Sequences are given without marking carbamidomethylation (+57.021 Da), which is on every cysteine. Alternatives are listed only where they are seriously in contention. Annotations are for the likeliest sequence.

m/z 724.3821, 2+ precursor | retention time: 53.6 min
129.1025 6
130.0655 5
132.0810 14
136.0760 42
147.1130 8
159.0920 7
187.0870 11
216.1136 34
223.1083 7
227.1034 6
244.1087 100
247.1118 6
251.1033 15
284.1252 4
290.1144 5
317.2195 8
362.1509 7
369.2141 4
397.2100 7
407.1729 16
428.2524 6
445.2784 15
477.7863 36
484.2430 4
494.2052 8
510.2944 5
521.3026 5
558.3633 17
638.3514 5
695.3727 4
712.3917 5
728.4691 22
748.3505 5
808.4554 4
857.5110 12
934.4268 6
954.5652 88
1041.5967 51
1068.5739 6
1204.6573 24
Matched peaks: 147.1130: y1, 317.2195: y3, 445.2784: y4, 558.3633: y5, 728.4691: y7, 857.5110: y8, 954.5652: y9, 477.7863: y9²⁺, 1041.5967: y10, 521.3026: y10²⁺, 1204.6573: y11, 244.1087: b2, 407.1729: b3, 494.2052: b4, 129.1025: y1-H2O, 428.2524: y4-NH3, 216.1136: a2, 223.1083: YS-CO internal, 227.1034: PE internal, 251.1033: YS internal, 284.1252: PEG internal, 397.2100: PEGI internal, 510.2944: PEGII internal, 638.3514: PEGIIQ internal, 136.0760: Y immonium, 159.0920: W immonium
Leading candidate: GWYSPEGIIQGIK (prob. 0.99)
Order taken from the database: G1-W2, G7-I8, G11-I12

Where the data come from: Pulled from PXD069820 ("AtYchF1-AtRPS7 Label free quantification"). Source species: Arabidopsis thaliana. Conditions of this sample: material: whole seedlings; time: 11 days old. The digest was prepared with trypsin. Instrument: Orbitrap Fusion Lumos, HCD.